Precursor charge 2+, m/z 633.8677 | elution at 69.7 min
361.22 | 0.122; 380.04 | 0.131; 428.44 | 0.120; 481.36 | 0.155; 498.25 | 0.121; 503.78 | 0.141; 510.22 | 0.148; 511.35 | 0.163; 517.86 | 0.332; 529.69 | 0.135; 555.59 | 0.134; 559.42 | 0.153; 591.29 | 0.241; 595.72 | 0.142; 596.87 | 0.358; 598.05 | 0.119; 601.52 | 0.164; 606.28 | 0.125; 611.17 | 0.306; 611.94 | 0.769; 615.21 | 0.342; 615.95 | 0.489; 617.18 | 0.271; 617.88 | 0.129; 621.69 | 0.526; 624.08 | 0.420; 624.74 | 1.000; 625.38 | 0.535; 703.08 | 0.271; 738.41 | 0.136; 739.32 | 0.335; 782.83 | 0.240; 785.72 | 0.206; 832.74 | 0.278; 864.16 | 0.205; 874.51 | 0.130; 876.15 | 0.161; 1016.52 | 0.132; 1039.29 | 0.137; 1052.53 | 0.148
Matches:
1. LTSLLEETLNK(+6) (40%)
Ion assignments:
361.22 | 0.122 (?); 380.04 | 0.131 (y3+); 428.44 | 0.120 (?); 481.36 | 0.155 (y4+); 498.25 | 0.121 (?); 503.78 | 0.141 (?); 510.22 | 0.148 (b5-H2O+); 511.35 | 0.163 (?); 517.86 | 0.332 (?); 529.69 | 0.135 (?); 555.59 | 0.134 (?); 559.42 | 0.153 (?); 591.29 | 0.241 (?); 595.72 | 0.142 (?); 596.87 | 0.358 (?); 598.05 | 0.119 (?); 601.52 | 0.164 (?); 606.28 | 0.125 (?); 611.17 | 0.306 (?); 611.94 | 0.769 (?); 615.21 | 0.342 (?); 615.95 | 0.489 (?); 617.18 | 0.271 (?); 617.88 | 0.129 (?); 621.69 | 0.526 (?); 624.08 | 0.420 (?); 624.74 | 1.000 (prec-H2O++); 625.38 | 0.535 (?); 703.08 | 0.271 (?); 738.41 | 0.136 (?); 739.32 | 0.335 (y6+); 782.83 | 0.240 (?); 785.72 | 0.206 (?); 832.74 | 0.278 (?); 864.16 | 0.205 (?); 874.51 | 0.130 (?); 876.15 | 0.161 (?); 1016.52 | 0.132 (?); 1039.29 | 0.137 (?); 1052.53 | 0.148 (y9+)

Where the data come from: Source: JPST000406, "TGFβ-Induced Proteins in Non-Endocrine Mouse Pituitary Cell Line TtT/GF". The material is from Mus musculus. Sample details: strain: TtT/GF; material: cultured cells; silac mix: vehicle (light) and TGFβ (heavy); fraction: fraction 4. The peptides result from digestion with trypsin. Source instrument: LTQ Orbitrap. Fragment masses are of low resolution, good to about 0.5 m/z.